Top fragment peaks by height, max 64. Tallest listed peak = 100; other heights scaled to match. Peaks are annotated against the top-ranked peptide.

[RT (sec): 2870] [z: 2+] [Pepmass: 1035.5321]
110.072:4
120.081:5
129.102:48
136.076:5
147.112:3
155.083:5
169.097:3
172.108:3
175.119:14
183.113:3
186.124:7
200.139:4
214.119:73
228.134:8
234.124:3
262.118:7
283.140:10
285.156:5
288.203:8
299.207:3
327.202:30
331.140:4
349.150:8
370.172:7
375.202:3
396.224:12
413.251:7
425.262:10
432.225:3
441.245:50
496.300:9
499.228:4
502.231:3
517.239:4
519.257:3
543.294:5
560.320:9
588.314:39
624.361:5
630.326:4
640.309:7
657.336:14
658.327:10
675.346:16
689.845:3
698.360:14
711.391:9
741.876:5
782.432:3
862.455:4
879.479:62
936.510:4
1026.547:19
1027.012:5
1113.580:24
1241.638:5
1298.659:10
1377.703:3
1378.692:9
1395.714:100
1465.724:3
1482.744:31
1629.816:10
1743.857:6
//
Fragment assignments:
175.119 → y(1)
288.203 → y(2)
425.262 → y(3)
496.300 → y(4)
624.361 → y(5)
711.391 → y(6)
782.432 → y(7)
879.479 → y(8)
1026.547 → y(9)
1113.580 → y(10)
1241.638 → y(11)
1298.659 → y(12)
1395.714 → y(13)
698.360 → y(13)^2
1482.744 → y(14)
741.876 → y(14)^2
1629.816 → y(15)
1743.857 → y(16)
214.119 → b(2)
327.202 → b(3)
441.245 → b(4)
588.314 → b(5)
675.346 → b(6)
862.455 → y(8)-17
1377.703 → y(13)-18
1378.692 → y(13)-17
689.845 → y(13)-17^2
1465.724 → y(14)-17
657.336 → b(6)-18
129.102 → a(1)
186.124 → a(2)
299.207 → a(3)
413.251 → a(4)
560.320 → a(5)
1027.012 → prec-17^2
155.083 → internal PG
169.097 → internal PA
200.139 → internal LN-28
228.134 → internal LN
234.124 → internal NF-28
262.118 → internal NF
283.140 → internal PGQ
285.156 → internal GLN
331.140 → internal NFS-18
349.150 → internal NFS
370.172 → internal SPGQ
375.202 → internal LNF
432.225 → internal GLNF
517.239 → internal PGQSF
110.072 → immonium H
120.081 → immonium F
Top candidate: (+57.02)-VGLNFSPGQSFPASQAHLR
Estimated probability: 75%
Lower-ranked matches: something else, probability 25%

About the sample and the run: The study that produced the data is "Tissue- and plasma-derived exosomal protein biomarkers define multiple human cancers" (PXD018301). The study's record names Homo sapiens and Mus musculus. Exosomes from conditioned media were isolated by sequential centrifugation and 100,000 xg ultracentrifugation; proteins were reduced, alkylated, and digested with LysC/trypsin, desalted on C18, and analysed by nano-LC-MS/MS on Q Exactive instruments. Sample details: strain: 4T1 (breast cancer cell line); material: exosomes from cell culture supernatant; extract: sequential ultracentrifugation, tryptic digest. Digestion of the proteins employed trypsin. Fragmentation was done with HCD.